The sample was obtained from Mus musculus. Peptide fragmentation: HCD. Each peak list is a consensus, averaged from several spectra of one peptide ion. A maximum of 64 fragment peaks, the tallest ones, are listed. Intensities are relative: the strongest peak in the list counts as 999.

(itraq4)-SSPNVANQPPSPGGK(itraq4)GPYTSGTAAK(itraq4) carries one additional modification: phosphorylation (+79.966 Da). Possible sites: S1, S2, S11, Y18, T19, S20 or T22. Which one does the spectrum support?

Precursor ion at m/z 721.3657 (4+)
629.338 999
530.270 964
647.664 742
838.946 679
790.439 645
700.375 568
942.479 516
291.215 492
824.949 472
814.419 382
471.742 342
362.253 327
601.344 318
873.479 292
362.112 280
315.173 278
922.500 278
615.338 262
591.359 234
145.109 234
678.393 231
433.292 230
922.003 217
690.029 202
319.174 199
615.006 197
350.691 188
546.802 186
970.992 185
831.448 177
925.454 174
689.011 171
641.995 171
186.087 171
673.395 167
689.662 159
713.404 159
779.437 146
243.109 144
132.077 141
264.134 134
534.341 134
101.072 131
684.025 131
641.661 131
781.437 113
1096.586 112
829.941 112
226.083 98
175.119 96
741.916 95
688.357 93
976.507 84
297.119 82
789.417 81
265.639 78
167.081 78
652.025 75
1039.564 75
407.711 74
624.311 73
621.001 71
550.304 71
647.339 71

Result: site S11, (itraq4)-SSPNVANQPPS(ph)PGGK(itraq4)GPYTSGTAAK(itraq4). The fragment evidence, y12^2 at 713.404, y14^2 at 790.439 and y10 at 1096.586, agrees with S11 but not with Y18. Supporting ion data: y12^2 at 713.404, y7 at 779.437 and y14^2 at 790.439. Fit: S11, not T19. The ions b4 at 530.270, b5 at 629.338 and y17^3 at 647.664 fit S11 and not S2.

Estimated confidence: high
Ions assigned: immonium Q at 101.072, whole tag at 145.109, int. AN at 186.087, int. NQ at 243.109, y1 at 291.215, b2 at 319.174, int. PPS(ph) at 362.112, y2 at 362.253, y3 at 433.292, b4 at 530.270, y4 at 534.341, y5 at 591.359, a5 at 601.344, int. PNVANQ at 624.311, b5 at 629.338, y17^3 at 647.664, y6 at 678.393, b6 at 700.375, y12^2 at 713.404, y13^2 at 741.916, y7 at 779.437, y14-H2O^2 at 781.437, y14^2 at 790.439, b7 at 814.419, y15-H3PO4^2 at 824.949, b8-NH3 at 925.454, b8 at 942.479, y10 at 1096.586